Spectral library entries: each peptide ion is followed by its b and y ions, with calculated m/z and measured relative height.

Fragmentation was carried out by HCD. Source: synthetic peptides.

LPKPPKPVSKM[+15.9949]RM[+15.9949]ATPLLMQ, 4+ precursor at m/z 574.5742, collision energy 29
147.076 100 y1
211.144 11 b2
278.117 26 y2
339.239 11 b3
429.284 2 b8++
565.653 13 b15+++
598.004 19 b16+++
635.699 73 b17+++
673.393 67 b18+++
717.073 8 b19+++
847.976 11 b15++
896.502 3 b16++
953.044 38 b17++
1009.586 31 b18++

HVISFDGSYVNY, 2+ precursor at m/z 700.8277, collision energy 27
182.081 30 y1
237.135 15 b2
296.124 75 y2
350.177 2 b6++
350.219 14 b3
395.193 9 y3
422.203 7 b8++
437.251 5 b4
503.735 5 b9++
553.269 5 b10++
558.256 2 y4
584.319 5 b5
699.346 18 b6
756.367 14 b7
843.400 69 b8
1006.463 100 b9
1105.531 84 b10
1219.574 15 b11

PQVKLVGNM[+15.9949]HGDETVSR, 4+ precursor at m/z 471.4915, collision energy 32
175.119 20 y1
181.113 2 y3++
226.119 69 b2
227.145 2 b4++
262.151 42 y2
283.687 17 b5++
325.187 41 b3
333.221 14 b6++
361.219 42 y3
374.203 7 b10+++
393.210 4 b11+++
431.552 18 b12+++
439.867 4 y12+++
450.712 30 y8++
453.282 19 b4
462.267 51 y4
474.566 5 b13+++
520.260 8 y14+++
524.230 10 y9++
553.282 6 y15+++
566.366 19 b5
581.251 9 y10++
591.310 48 y5
595.969 6 y16+++
609.762 100 y11++
646.824 7 b12++
659.296 45 y12++
706.337 28 y6
711.346 5 b13++
715.838 22 y13++
763.358 85 y7
779.886 10 y14++
900.417 27 y8

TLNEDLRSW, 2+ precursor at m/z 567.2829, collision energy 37
205.097 6 y1
215.139 24 b2
292.129 8 y2
329.182 3 b3
448.230 14 y3
458.225 1 b4
561.314 93 y4
676.341 30 y5
686.336 1 b6
805.384 21 y6
842.437 1 b7
919.427 100 y7
1032.511 3 y8

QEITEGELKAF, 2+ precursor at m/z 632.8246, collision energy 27
166.086 37 y1
237.123 36 y2
258.108 66 b2
365.218 47 y3
371.193 26 b3
447.732 15 y8++
472.240 5 b4
478.302 34 y4
504.274 4 y9++
550.285 11 b10++
601.283 6 b5
607.345 8 y5
664.366 100 y6
787.347 10 b7
793.409 52 y7
894.457 98 y8
900.431 11 b8
1007.541 58 y9
1099.563 3 b10
1136.583 9 y10

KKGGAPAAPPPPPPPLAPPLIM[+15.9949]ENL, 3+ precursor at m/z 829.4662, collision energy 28
129.102 12 b2++
132.102 8 y1
246.145 16 y2
375.187 8 y3
389.732 10 b9++
438.259 22 b10++
442.277 4 b5
486.785 26 b11++
522.223 12 y4
535.311 30 b12++
539.330 2 b6
583.838 25 b13++
610.367 3 b7
632.364 13 b14++
635.307 3 y5
680.890 3 b15++
681.404 49 b8
737.432 12 b16++
748.391 2 y6
772.951 100 b17++
778.457 11 b9
821.477 13 b18++
870.004 3 b19++
875.510 9 b10
926.546 63 b20++
942.496 17 y8
972.562 9 b11
983.088 45 b21++
1056.606 11 b22++
1069.615 9 b12
1121.127 5 b23++
1166.668 3 b13
1320.723 3 y12
1544.895 8 b17

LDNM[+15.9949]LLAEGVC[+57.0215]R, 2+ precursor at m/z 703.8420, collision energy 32
175.119 10 y1
229.118 7 b2
335.150 8 y2
343.161 18 b3
434.218 3 y3
490.197 21 b4
491.239 34 y4
603.281 8 b5
620.282 30 y5
691.319 100 y6
804.403 88 y7
917.487 45 y8
973.466 1 b9
1064.523 5 y9
1178.566 4 y10
1293.593 1 y11

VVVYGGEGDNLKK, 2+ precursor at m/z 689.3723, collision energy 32
147.113 5 y1
199.144 100 b2
275.208 7 y2
298.213 37 b3
388.292 1 y3
459.238 8 y9++
461.276 2 b4
502.335 13 y4
540.770 34 y10++
590.304 31 y11++
617.362 2 y5
639.838 8 y12++
674.383 13 y6
803.426 5 y7
860.447 22 y8
917.469 94 y9
1080.532 88 y10
1103.537 1 b11
1179.600 50 y11
1278.669 1 y12

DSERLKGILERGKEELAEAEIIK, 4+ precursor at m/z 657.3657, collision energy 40
147.113 100 y1
187.144 4 y3++
260.197 54 y2
373.281 13 y3
393.709 12 b7++
450.251 13 b8++
488.210 19 b4
502.324 10 y4
573.361 22 y5
580.979 16 b15+++
601.294 11 b5
614.351 9 y16+++
618.674 9 b16+++
633.358 20 y17+++
642.353 9 b17+++
685.367 10 b18+++
702.403 29 y6
709.046 11 b19+++
729.389 19 b6
741.923 18 b13++
773.440 38 y7
786.410 15 b7
806.444 18 b14++
870.966 48 b15++
927.508 16 b16++
949.533 12 y17++
1027.547 18 b18++
1063.066 8 b19++
1127.587 29 b20++
1141.621 10 b10